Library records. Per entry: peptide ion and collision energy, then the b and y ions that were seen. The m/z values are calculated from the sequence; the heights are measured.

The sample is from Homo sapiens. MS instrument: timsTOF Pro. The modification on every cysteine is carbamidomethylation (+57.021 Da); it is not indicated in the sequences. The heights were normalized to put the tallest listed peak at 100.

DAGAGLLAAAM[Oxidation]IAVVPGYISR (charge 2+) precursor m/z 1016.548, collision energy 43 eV
372.151/45 (b5)
375.235/33 (y3)
485.235/54 (b6)
538.298/7 (y4)
595.320/9 (y5)
598.320/55 (b7)
669.357/45 (b8)
692.373/100 (y6)
740.394/28 (b9)
791.441/57 (y7)
811.431/29 (b10)
890.509/57 (y8)
958.466/33 (b11)
961.547/29 (y9)
1071.550/33 (b12)
1074.631/61 (y10)
1142.587/34 (b13)
1221.666/41 (y11)
1241.656/38 (b14)
1292.703/27 (y12)
1340.724/39 (b15)
1363.740/16 (y13)
1434.777/18 (y14)

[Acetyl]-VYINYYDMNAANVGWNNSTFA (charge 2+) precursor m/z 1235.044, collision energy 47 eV
237.123/66 (y2)
338.171/53 (y3)
425.203/63 (y4)
539.246/49 (y5)
653.289/100 (y6)
839.368/29 (y7)
896.390/74 (y8)
995.458/28 (y9)
1104.471/36 (b8)
1109.501/24 (y10)
1180.538/12 (y11)
1218.514/47 (b9)
1251.575/12 (y12)
1289.551/43 (b10)
1360.588/11 (b11)
1365.618/40 (y13)
1573.699/66 (b13)

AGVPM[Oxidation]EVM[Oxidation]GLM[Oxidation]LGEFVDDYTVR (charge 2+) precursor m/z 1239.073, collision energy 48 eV
538.298/100 (y4)
768.352/33 (y6)
1017.474/59 (b10)
1164.510/15 (b11)
1460.673/79 (y12)

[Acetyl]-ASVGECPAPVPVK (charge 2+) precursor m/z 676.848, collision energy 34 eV
246.181/68 (y2)
300.155/79 (b3)
343.234/81 (y3)
357.177/41 (b4)
442.302/8 (y4)
486.219/44 (b5)
539.355/100 (y5)
610.392/31 (y6)
646.250/31 (b6)
707.445/77 (y7)
743.303/20 (b7)
814.340/47 (b8)
867.476/52 (y8)
996.518/60 (y9)
1053.540/77 (y10)
1152.608/26 (y11)
1239.640/50 (y12)

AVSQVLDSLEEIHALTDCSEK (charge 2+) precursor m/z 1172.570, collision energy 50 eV
363.187/71 (y3)
386.203/100 (b4)
485.272/57 (b5)
523.218/86 (y4)
598.356/56 (b6)
713.383/88 (b7)
739.293/17 (y6)
852.377/71 (y7)
1171.584/14 (b11)
1173.557/62 (y10)
1302.599/56 (y11)

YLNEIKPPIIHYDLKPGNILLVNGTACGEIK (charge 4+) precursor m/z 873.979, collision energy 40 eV
260.197/41 (y2)
389.239/73 (y3)
391.198/68 (b3)
520.240/59 (b4)
606.292/50 (y5)
633.324/51 (b5)
677.329/58 (y6)
778.376/31 (y7)
835.398/83 (y8)
919.514/35 (b15++)
949.441/100 (y9)
1006.546/17 (y19++)
1048.509/87 (y10)
1088.078/51 (y20++)
1161.593/26 (y11)
1166.657/53 (b20++)
1318.752/74 (b11)

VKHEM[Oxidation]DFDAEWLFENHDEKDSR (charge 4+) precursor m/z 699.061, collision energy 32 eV
262.151/16 (y2)
317.661/20 (y5++)
375.175/14 (y6++)
377.178/13 (y3)
378.671/13 (b6++)
452.205/19 (b7++)
494.272/11 (b4)
500.726/13 (y8++)
505.273/7 (y4)
509.719/25 (b8++)
545.237/15 (b9++)
565.247/13 (y9++)
609.758/16 (b10++)
634.315/12 (y5)
638.781/100 (y10++)
641.308/8 (b5)
695.323/23 (y11++)
702.798/7 (b11++)
749.342/11 (y6)
756.334/6 (b6)
759.340/4 (b12++)
788.363/18 (y12++)
852.884/10 (y13++)
886.401/10 (y7)
888.403/11 (y14++)
945.916/9 (y15++)
954.417/5 (b15++)
1000.444/4 (y8)
1018.430/7 (b8)
1019.451/3 (y16++)
1076.964/4 (y17++)
1089.467/7 (b9)
1129.487/7 (y9)
1215.003/7 (y19++)
1218.510/13 (b10)
1276.555/4 (y10)
1389.639/4 (y11)
1404.589/2 (b11)

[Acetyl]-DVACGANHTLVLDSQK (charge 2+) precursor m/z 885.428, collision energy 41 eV
257.113/78 (b2)
328.150/83 (b3)
362.203/84 (y3)
477.230/78 (y4)
488.181/54 (b4)
545.202/35 (b5)
590.314/100 (y5)
616.240/52 (b6)
689.383/45 (y6)
802.467/23 (y7)
867.341/37 (b8)
903.515/53 (y8)
968.389/23 (b9)
1040.573/70 (y9)
1081.473/63 (b10)
1154.616/26 (y10)
1180.542/55 (b11)
1282.675/25 (y12)
1293.626/27 (b12)
1408.653/10 (b13)
1442.706/71 (y13)
1623.743/72 (b15)

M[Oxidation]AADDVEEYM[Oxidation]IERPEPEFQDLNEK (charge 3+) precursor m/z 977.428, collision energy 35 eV
520.171/13 (b5)
619.239/74 (b6)
748.282/74 (b7)
815.889/100 (y13++)
893.436/55 (y7)
1019.424/51 (b17++)
1027.480/68 (y16++)
1156.523/47 (y18++)
1156.988/82 (b19++)
1321.084/73 (y21++)
1345.627/31 (y11)
1356.603/48 (y22++)

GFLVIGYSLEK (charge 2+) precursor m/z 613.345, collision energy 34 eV
318.181/99 (b3)
389.239/86 (y3)
476.271/100 (y4)
639.335/49 (y5)
696.356/78 (y6)
809.440/77 (y7)
908.509/35 (y8)
1021.593/70 (y9)

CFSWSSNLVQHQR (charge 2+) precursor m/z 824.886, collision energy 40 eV
303.178/18 (y2)
308.106/80 (b2)
395.138/89 (b3)
440.236/68 (y3)
568.295/69 (y4)
581.218/18 (b4)
667.363/55 (y5)
668.250/23 (b5)
780.448/26 (y6)
869.325/26 (b7)
894.490/47 (y7)
981.522/77 (y8)
982.409/29 (b8)
1068.554/100 (y9)
1081.477/16 (b9)
1254.634/6 (y10)
1341.666/21 (y11)
1346.595/32 (b11)